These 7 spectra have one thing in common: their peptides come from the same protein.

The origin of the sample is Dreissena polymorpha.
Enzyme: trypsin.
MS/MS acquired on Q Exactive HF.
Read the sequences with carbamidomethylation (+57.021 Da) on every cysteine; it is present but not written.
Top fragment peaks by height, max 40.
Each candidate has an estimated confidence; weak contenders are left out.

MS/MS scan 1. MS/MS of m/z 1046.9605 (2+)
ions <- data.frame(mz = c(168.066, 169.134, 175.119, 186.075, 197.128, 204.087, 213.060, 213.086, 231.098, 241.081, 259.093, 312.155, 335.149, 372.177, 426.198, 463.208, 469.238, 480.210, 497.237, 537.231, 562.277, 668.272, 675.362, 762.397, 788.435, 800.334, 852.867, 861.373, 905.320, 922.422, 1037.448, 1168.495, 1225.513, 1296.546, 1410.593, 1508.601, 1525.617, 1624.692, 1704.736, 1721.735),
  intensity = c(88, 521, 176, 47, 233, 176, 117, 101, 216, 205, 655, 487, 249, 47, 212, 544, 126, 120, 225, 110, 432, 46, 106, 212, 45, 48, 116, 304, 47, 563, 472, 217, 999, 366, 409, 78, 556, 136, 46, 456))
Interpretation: EEIPVDNAGMDCSIVQCR
Conf.: 99%
What each peak is: 1225.513 = y10; 259.093 = b2; 922.422 = y7; 1525.617 = y13; 463.208 = y3; 169.134 = int. PV-CO; 312.155 = int. PVD; 1037.448 = y8; 1721.735 = y15; 562.277 = y4; 1410.593 = y12; 1296.546 = y11; 861.373 = y15++; 335.149 = y2; 197.128 = int. PV; 497.237 = int. PVDNA; 1168.495 = y9; 231.098 = a2; 426.198 = int. PVDN; 762.397 = y6; 241.081 = b2-H2O; 175.119 = y1; 1624.692 = y14; 852.867 = y15-NH3++; 675.362 = y5; 1508.601 = y13-NH3; 372.177 = b3

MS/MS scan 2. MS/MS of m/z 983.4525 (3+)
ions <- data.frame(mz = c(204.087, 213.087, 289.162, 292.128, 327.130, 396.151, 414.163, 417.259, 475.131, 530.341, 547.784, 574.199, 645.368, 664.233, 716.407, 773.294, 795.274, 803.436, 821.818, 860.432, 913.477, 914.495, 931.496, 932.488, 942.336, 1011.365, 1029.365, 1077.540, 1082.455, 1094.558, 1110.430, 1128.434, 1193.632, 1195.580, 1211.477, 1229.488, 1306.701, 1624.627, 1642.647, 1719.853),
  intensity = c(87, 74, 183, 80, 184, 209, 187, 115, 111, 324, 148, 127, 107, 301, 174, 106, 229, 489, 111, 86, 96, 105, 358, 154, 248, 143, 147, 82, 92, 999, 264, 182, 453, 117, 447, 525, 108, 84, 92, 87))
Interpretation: (pyro)-QDGGGEHMFSVTPDNSLVYQSADLKGGR
Conf.: 99%
What each peak is: 1094.558 = y10; 1229.488 = b12; 803.436 = y8; 1193.632 = y11; 1211.477 = b12-H2O; 931.496 = y9; 530.341 = y5; 664.233 = b7; 1110.430 = b11-H2O; 942.336 = b9; 795.274 = b8; 414.163 = int. PDNS; 327.130 = int. PDN; 289.162 = y3; 1128.434 = b11; 716.407 = y7; 547.784 = y10++; 1029.365 = b10; 1011.365 = b10-H2O; 417.259 = y4; 821.818 = b16++; 1306.701 = y12; 645.368 = y6; 913.477 = y9-H2O; 1642.647 = b16; 1719.853 = y16; 860.432 = y16++; 1624.627 = b16-H2O; 1077.540 = y20++; 292.128 = int. YQ; 213.087 = int. PD

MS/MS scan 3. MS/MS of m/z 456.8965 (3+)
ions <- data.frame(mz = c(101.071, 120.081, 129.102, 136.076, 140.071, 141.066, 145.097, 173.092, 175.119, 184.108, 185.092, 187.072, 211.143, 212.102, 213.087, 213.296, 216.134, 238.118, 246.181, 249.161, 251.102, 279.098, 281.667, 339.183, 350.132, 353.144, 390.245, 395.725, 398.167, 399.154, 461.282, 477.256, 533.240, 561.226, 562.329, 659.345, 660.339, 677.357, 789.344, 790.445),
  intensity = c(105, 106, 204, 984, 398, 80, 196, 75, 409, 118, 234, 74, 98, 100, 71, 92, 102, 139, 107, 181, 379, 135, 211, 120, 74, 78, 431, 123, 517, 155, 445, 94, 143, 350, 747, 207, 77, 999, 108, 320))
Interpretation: QTADYLDTASKR
Conf.: 99%
What each peak is: 677.357 = y6; 136.076 = Y immonium; 562.329 = y5; 398.167 = b4-H2O; 461.282 = y4; 390.245 = y3; 175.119 = y1; 251.102 = int. DY-CO; 561.226 = b5-H2O; 790.445 = y7; 281.667 = y5++; 659.345 = y6-H2O; 145.097 = int. TA-CO; 399.154 = b4-NH3; 279.098 = int. DY; 395.725 = y7++; 339.183 = y6++; 789.344 = b7-H2O; 101.071 = a1; 216.134 = int. SK; 212.102 = b2-H2O; 477.256 = y8++; 173.092 = int. TA; 350.132 = int. ADY; 187.072 = int. AD; 213.087 = b2-NH3

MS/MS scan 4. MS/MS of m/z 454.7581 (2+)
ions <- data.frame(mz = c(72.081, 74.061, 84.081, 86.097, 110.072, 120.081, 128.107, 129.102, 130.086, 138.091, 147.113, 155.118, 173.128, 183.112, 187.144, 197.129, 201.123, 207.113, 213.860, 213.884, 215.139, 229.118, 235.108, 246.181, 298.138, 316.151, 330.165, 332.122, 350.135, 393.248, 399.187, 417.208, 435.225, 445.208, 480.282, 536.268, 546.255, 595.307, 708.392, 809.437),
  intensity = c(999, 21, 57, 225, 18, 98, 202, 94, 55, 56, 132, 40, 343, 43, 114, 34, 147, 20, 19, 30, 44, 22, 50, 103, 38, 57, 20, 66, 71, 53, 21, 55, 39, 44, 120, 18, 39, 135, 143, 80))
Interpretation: VTLDSFVK
Conf.: 99%
What each peak is: 72.081 = V immonium; 173.128 = a2; 86.097 = L/I immonium; 201.123 = b2; 708.392 = y6; 595.307 = y5; 147.113 = y1; 480.282 = y4; 187.144 = int. TL-CO; 246.181 = y2; 120.081 = F immonium; 129.102 = y1-H2O; 809.437 = y7; 350.135 = int. DSF; 332.122 = int. DSF-H2O; 84.081 = K-NH3 immonium; 316.151 = int. LDS; 130.086 = y1-NH3; 393.248 = y3; 235.108 = int. SF; 215.139 = int. TL; 183.112 = b2-H2O; 298.138 = int. LDS-H2O; 197.129 = int. TL-H2O; 229.118 = int. LD; 74.061 = T immonium; 330.165 = int. TLD; 207.113 = int. SF-CO

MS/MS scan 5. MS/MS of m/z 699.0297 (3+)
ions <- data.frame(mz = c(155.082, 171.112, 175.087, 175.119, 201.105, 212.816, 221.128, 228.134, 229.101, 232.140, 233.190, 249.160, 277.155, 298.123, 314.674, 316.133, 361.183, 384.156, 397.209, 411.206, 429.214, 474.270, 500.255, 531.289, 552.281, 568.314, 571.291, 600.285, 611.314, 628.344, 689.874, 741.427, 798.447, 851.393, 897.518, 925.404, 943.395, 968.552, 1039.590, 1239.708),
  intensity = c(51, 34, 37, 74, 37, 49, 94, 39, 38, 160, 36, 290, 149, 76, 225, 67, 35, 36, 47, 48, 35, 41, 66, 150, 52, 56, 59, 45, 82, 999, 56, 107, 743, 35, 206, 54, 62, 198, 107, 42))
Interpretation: LYYGMPMSLAAVGLPGLEGR
Conf.: 99%
What each peak is: 628.344 = y6; 798.447 = y8; 249.160 = a2; 314.674 = y6++; 897.518 = y9; 968.552 = y10; 232.140 = y2; 531.289 = y5; 277.155 = b2; 1039.590 = y11; 741.427 = y7; 611.314 = y6-NH3; 298.123 = int. PMS-H2O; 175.119 = y1; 316.133 = int. PMS; 500.255 = int. PMSLA; 571.291 = int. PMSLAA; 925.404 = b8-H2O; 155.082 = int. PG; 397.209 = int. PGLE; 1239.708 = y13; 474.270 = y4; 228.134 = int. AVG; 229.101 = int. MP; 201.105 = int. MP-CO; 384.156 = int. YYG; 429.214 = int. PMSL; 361.183 = y3; 171.112 = int. AV

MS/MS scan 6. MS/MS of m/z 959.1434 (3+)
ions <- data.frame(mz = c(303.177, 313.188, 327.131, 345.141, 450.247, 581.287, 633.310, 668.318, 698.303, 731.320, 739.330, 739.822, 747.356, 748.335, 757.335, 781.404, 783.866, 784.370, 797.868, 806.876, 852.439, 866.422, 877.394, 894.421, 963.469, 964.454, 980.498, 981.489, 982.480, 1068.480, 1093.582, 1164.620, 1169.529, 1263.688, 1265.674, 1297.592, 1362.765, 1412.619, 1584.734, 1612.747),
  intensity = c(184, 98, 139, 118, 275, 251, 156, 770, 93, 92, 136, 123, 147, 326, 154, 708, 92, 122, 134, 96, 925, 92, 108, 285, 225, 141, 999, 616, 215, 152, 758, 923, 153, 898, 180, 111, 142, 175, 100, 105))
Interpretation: QRNSFGGFSSTQDTVVALQALSMFGAR
Conf.: 98%
What each peak is: 980.498 = y9; 852.439 = y8; 1164.620 = y11; 1263.688 = y12; 668.318 = y6; 1093.582 = y10; 781.404 = y7; 748.335 = b14-H2O++; 894.421 = b8; 450.247 = y4; 581.287 = y5; 963.469 = y9-NH3; 303.177 = y3; 1412.619 = b13; 633.310 = b5; 757.335 = b14++; 1169.529 = b11; 1068.480 = b10; 747.356 = b7; 1362.765 = y13; 327.131 = int. TQD-H2O; 797.868 = b15-H2O++; 345.141 = int. TQD; 1297.592 = b12; 877.394 = b8-NH3; 1612.747 = b15; 1584.734 = a15; 313.188 = int. ALQ; 806.876 = b15++; 698.303 = b13-NH3++; 866.422 = a8

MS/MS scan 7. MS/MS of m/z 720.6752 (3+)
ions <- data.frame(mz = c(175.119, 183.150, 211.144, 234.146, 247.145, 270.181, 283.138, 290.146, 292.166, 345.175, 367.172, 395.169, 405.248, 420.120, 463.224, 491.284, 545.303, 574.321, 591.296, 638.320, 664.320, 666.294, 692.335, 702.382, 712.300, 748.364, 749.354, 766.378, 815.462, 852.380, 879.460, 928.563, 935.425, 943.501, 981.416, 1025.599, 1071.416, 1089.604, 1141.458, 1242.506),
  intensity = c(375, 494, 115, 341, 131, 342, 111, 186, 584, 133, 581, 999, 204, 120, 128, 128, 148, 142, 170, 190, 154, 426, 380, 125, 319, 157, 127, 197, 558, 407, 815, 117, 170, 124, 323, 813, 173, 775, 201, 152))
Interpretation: YKLGSDCSCPILQM(ox)KESK
Conf.: 99%
What each peak is: 879.460 = y7; 1025.599 = y9-CH4SO; 1089.604 = y9; 292.166 = b2; 815.462 = y7-CH4SO; 234.146 = y2; 405.248 = b3; 766.378 = y6; 638.320 = y5; 1071.416 = b9; 748.364 = y6-H2O; 545.303 = y9++; 574.321 = y5-CH4SO; 345.175 = y3-H2O; 491.284 = y4; 749.354 = y6-NH3; 702.382 = y6-CH4SO; 420.120 = int. GSDC

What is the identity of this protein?
Uncharacterized protein (DPMN_108189, A0A9D4QKP6).

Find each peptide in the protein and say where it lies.
LYYGMPMSLAAVGLPGLEGR (53-72), QTADYLDTASKR (73-84), QRNSFGGFSSTQDTVVALQALSMFGAR (604-630), QDGGGEHMFSVTPDNSLVYQSADLKGGR (644-671), EEIPVDNAGMDCSIVQCR (832-849), VTLDSFVK (913-920), YKLGSDCSCPILQMKESK (921-938).

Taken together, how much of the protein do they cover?
13% of the protein: 131 of 1010 residues.